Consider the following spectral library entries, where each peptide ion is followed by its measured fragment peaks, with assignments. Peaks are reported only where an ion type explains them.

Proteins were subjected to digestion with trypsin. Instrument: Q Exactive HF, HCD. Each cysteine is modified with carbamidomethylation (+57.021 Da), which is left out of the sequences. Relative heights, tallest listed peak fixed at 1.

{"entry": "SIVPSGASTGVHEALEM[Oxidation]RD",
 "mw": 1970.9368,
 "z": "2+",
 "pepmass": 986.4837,
 "MZ": [110.072, 129.103, 157.097, 173.129, 185.092, 201.124, 224.103, 242.114, 290.146, 300.192, 313.151, 373.183, 400.183, 437.181, 502.225, 566.224, 679.308, 680.811, 686.347, 712.842, 744.840, 750.345, 756.357, 788.357, 804.884, 815.390, 827.878, 836.883, 854.418, 879.387, 886.417, 952.448, 954.476, 1016.447, 1108.539, 1115.517, 1172.536, 1209.585, 1273.584, 1296.618, 1360.616, 1511.710, 1575.707, 1608.761, 1672.760],
 "height": [0.037, 0.029, 0.021, 0.374, 0.035, 0.804, 0.024, 0.046, 0.022, 0.109, 0.116, 0.046, 0.042, 0.089, 0.027, 0.046, 0.042, 0.038, 0.044, 0.040, 0.073, 0.087, 0.028, 0.047, 0.550, 0.036, 0.112, 1.000, 0.109, 0.069, 0.161, 0.089, 0.054, 0.126, 0.063, 0.020, 0.067, 0.035, 0.039, 0.048, 0.056, 0.023, 0.028, 0.137, 0.124],
 "label": ["immonium H", "internal-GV-CO", "internal-GV", "a2", "internal-PS", "b2", "internal-PSG-H2O", "internal-PSG", "y2", "b3", "internal-PSGA", "y3-CH4SO", "internal-PSGAS", "y3", "y4-CH4SO", "y4", "y5", "y12++", "y6-CH4SO", "y14-CH4SO++", "y14++", "y6", "y15-CH4SO++", "y15++", "y16-CH4SO++", "y7-CH4SO", "y16-H2O++", "y16++", "y17-CH4SO++", "y7", "y17++", "y8-CH4SO", "precursor-CH4SO++", "y8", "y10-CH4SO", "y9", "y10", "y11-CH4SO", "y11", "y12-CH4SO", "y12", "y15-CH4SO", "y15", "y16-CH4SO", "y16"]}
Chance of being right: 0.99

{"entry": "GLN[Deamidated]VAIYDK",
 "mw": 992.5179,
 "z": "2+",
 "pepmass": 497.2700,
 "MZ": [129.102, 130.087, 136.076, 143.118, 147.113, 157.134, 171.113, 185.129, 187.108, 201.124, 215.103, 229.118, 244.129, 245.113, 249.160, 251.103, 262.140, 277.155, 279.098, 284.197, 286.140, 348.192, 357.213, 385.208, 392.182, 399.224, 407.193, 425.203, 463.218, 488.261, 538.287, 609.324, 708.392, 823.419],
 "height": [0.096, 0.055, 0.080, 1.000, 0.124, 0.061, 0.325, 0.055, 0.151, 0.016, 0.085, 0.032, 0.023, 0.011, 0.014, 0.010, 0.184, 0.011, 0.020, 0.022, 0.458, 0.011, 0.020, 0.010, 0.026, 0.078, 0.018, 0.319, 0.020, 0.010, 0.110, 0.209, 0.078, 0.197],
 "label": ["y1-H2O", "y1-NH3", "immonium Y", "a2", "y1", "internal-AI-CO", "b2", "internal-AI", "internal-N[Deamidated]V-CO", "internal-LN[Deamidated]-CO", "internal-N[Deamidated]V", "internal-LN[Deamidated]", "y2-H2O", "y2-NH3", "internal-IY-CO", "internal-YD-CO", "y2", "internal-IY", "internal-YD", "internal-VAI", "b3", "internal-AIY", "a4", "b4", "internal-IYD", "internal-LN[Deamidated]VA", "y3-H2O", "y3", "internal-AIYD", "precursor-H2O++", "y4", "y5", "y6", "y7"]}
Chance of being right: 0.99